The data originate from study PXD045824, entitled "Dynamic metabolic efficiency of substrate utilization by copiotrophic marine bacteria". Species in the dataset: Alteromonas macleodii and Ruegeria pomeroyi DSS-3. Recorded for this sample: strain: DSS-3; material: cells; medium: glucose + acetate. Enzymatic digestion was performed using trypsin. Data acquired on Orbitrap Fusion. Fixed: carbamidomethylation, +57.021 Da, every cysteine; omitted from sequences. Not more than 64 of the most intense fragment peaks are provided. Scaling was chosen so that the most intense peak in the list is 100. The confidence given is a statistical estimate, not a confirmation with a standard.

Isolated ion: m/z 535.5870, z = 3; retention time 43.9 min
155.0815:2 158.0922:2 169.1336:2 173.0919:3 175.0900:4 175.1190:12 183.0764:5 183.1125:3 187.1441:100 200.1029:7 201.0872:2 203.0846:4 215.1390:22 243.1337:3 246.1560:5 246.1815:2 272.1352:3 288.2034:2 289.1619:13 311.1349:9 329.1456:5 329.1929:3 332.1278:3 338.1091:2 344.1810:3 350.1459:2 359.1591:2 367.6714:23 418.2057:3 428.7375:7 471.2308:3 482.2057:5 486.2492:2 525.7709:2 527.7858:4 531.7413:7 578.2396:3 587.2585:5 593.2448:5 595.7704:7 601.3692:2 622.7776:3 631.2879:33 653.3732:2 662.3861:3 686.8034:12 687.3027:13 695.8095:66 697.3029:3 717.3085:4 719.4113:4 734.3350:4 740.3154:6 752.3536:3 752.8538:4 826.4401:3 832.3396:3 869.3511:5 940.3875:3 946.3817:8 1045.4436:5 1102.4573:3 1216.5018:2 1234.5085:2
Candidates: {"TLEAQVNDCRENR": "99%"}
Calculated mass: 1603.7373 Da
Mass error: +1.2 ppm
Share of listed intensity explained: 80%
Backbone bonds with an ion: 10 of 12
Source protein: SoxAX cytochrome complex subunit A (soxA, Q5LUQ7)
Protein positions: 128-140
Peak labels: {"187.1441": "a2+", "695.8095": "y11++", "631.2879": "y10++", "367.6714": "y5++", "215.1390": "b2+", "289.1619": "y2+", "687.3027": "y11-NH3++", "175.1190": "y1+", "686.8034": "y11-H2O++", "311.1349": "internal-EAQ-H2O", "946.3817": "y7-NH3+", "531.7413": "y8++", "595.7704": "y9++", "200.1029": "internal-AQ", "1045.4436": "y8-NH3+", "329.1456": "internal-EAQ", "482.2057": "y7++", "587.2585": "y9-NH3++", "183.0764": "internal-EA-H2O", "734.3350": "y5+", "717.3085": "y5-NH3+", "752.8538": "y12++ 13C", "752.3536": "y12++", "832.3396": "y6-NH3+", "173.0919": "internal-EA-CO", "272.1352": "y2-NH3+", "418.2057": "y3+", "344.1810": "b3+", "243.1337": "internal-LE", "622.7776": "y10-NH3++", "158.0922": "y1-NH3+", "201.0872": "internal-EA", "359.1591": "y5-NH3++"}
Another precursor seems to contribute: MAEFGSCNR, 2+, precursor 536.22. Ions: b2+ 203.0846, b3+ 332.1278, y5+ 593.2448, y6+ 740.3154, y7+ 869.3511, y8+ 940.3875